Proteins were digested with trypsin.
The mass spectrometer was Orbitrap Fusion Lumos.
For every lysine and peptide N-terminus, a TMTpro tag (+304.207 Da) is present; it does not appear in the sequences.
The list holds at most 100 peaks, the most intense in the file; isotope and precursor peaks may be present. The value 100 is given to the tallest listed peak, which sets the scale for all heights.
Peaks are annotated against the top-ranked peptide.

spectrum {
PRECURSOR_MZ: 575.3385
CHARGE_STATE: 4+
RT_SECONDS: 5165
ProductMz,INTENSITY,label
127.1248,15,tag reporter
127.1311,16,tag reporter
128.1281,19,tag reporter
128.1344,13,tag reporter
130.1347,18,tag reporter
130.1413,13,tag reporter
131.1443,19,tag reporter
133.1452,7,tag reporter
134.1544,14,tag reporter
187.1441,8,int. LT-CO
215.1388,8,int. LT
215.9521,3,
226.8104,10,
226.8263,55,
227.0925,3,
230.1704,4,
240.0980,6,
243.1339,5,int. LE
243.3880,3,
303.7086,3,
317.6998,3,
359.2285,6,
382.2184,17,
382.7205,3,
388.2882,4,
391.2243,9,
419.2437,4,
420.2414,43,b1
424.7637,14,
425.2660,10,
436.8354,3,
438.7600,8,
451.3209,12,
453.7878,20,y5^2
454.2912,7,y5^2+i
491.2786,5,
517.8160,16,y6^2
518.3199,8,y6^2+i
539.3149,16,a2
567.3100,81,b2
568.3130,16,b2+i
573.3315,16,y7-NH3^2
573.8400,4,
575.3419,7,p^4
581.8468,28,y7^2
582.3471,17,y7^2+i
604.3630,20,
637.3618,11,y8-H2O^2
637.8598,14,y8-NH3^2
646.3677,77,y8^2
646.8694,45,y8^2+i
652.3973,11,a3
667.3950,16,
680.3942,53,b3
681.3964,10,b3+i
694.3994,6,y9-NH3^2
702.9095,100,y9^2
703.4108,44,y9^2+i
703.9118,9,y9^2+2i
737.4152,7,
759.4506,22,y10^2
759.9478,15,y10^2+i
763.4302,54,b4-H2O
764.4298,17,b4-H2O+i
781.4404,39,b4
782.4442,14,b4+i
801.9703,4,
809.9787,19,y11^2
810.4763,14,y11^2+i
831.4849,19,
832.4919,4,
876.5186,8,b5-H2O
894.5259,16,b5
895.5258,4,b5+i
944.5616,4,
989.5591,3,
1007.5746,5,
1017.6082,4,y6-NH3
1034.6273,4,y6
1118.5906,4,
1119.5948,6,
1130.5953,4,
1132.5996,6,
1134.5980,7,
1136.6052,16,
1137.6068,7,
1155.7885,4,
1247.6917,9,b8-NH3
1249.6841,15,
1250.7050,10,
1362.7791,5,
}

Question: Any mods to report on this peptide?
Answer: No modification to report.

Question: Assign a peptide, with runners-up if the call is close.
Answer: DFLTLLEQQGELKR
Probability: 99%
Alternative assignments: none

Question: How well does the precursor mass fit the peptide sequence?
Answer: The m/z should be 575.3383 in theory, so the error is +0.4 ppm.

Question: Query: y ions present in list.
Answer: y5, y6, y7, y8, y9, y10 and y11.

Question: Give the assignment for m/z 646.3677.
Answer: The ion y8^2 gives the peak at m/z 646.3677; it corresponds to the last 8 residues (EQQGELKR), charge 2+.